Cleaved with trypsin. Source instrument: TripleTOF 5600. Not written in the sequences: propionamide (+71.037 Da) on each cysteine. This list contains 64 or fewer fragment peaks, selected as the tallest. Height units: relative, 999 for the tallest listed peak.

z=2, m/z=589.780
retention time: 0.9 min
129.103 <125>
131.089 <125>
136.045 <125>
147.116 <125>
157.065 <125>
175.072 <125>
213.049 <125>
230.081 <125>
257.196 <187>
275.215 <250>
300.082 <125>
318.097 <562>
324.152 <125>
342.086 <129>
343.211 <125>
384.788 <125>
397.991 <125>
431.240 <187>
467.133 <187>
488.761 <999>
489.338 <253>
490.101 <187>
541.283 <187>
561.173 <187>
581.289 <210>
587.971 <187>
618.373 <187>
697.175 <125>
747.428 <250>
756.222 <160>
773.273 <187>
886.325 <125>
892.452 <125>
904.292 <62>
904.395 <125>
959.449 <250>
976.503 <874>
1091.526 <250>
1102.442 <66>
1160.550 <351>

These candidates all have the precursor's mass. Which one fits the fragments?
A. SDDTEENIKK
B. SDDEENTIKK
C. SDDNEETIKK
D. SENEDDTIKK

(C)
b and y ions with a match: 4 for A, 5 for B, 8 for C and 2 for D.

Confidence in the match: near certain
Annotation: 489.338 (y4), 618.373 (y5), 747.428 (y6), 431.240 (y7(2+)), 976.503 (y8), 1091.526 (y9), 318.097 (b3), 561.173 (b5), 129.103 (y1-18), 959.449 (y8-17), 300.082 (b3-18), 773.273 (b7-18), 886.325 (b8-18), 175.072 (a2)